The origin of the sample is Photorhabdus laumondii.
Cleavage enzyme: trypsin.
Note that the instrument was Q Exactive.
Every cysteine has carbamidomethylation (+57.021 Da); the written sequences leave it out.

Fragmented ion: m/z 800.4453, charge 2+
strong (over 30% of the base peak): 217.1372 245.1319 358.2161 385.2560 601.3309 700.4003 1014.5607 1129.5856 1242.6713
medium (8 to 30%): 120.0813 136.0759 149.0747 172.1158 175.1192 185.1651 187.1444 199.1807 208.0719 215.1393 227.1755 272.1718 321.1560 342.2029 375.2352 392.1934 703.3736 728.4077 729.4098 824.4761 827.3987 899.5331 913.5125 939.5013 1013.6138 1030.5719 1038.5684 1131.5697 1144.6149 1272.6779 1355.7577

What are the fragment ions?
m/z 175.12: y(1)
m/z 199.18: internal IL-CO
m/z 217.14: a(2)
m/z 227.18: internal IL
m/z 245.13: b(2)
m/z 342.20: internal LLD
m/z 358.22: b(3)
m/z 385.26: y(3)
m/z 601.33: y(5)
m/z 700.40: y(6)
m/z 913.51: y(8)
m/z 1014.56: y(9)
m/z 1129.59: y(10)
m/z 1242.67: y(11)
m/z 1355.76: y(12)

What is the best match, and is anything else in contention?
MILLDTNVVSEPLR (confidence 99%)

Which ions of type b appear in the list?
b2 and b3.

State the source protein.
Ribonuclease VapC (vapC, A0A6L9JKK2), residues 1 to 14.

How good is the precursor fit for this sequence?
Theoretical m/z = 800.4424, thus error = +3.7 ppm.